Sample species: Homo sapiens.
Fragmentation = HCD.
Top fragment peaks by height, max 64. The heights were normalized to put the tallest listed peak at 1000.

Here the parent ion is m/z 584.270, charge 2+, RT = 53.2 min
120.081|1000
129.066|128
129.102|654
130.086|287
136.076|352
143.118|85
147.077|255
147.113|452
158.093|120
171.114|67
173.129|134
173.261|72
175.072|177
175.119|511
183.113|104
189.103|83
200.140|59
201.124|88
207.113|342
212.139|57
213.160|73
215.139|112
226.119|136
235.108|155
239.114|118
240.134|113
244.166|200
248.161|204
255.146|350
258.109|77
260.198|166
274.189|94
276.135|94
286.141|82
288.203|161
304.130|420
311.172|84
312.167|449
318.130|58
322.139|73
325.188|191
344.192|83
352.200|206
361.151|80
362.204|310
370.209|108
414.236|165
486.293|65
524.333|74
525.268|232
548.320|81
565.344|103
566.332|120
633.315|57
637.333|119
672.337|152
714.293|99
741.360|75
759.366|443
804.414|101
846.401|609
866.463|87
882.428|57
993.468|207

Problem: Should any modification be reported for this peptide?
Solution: The answer is no.

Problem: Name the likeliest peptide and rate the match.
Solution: SSFSSFYNTK [secure, 99%]

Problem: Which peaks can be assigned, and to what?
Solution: Imm-F (120.081), y1-H2O (129.102), y1-NH3 (130.086), Imm-Y (136.076), a2 (147.077), y1 (147.113), b2 (175.072), internal-SF-CO (207.113), internal-SF (235.108), y2 (248.161), b3-H2O (304.130), b3 (322.139), y3-H2O (344.192), y3 (362.204), y4 (525.268), y5 (672.337), y6-H2O (741.360), y6 (759.366), y7 (846.401), y8 (993.468)

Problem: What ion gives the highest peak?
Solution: It is Imm-F at m/z 120.081: the immonium ion of phenylalanine.

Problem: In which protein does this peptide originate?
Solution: 1-acyl-sn-glycerol-3-phosphate acyltransferase beta (AGPAT2, O15120), residues 205 to 214.

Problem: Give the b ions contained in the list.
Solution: b2 and b3.